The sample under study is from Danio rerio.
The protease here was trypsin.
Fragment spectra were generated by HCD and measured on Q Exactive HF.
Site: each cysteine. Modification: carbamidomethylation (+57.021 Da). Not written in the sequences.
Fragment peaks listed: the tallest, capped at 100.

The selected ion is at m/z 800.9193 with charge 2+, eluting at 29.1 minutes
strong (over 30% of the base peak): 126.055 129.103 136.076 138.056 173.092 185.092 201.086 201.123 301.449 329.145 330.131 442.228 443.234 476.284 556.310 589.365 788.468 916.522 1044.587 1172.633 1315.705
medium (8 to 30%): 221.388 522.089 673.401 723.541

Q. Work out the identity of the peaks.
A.
- 476.284: y4
- 589.365: y5 +L
- 788.468: y7 +AQ
- 916.522: y8 +Q
- 1044.587: y9 +Q
- 1172.633: y10 +Q
- 201.086: b2 +AE
- 330.131: b3 +E
- 173.092: a2
- 201.123: internal LS

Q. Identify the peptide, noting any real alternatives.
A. AEEVQQQAQLSTIR (confidence 0.99)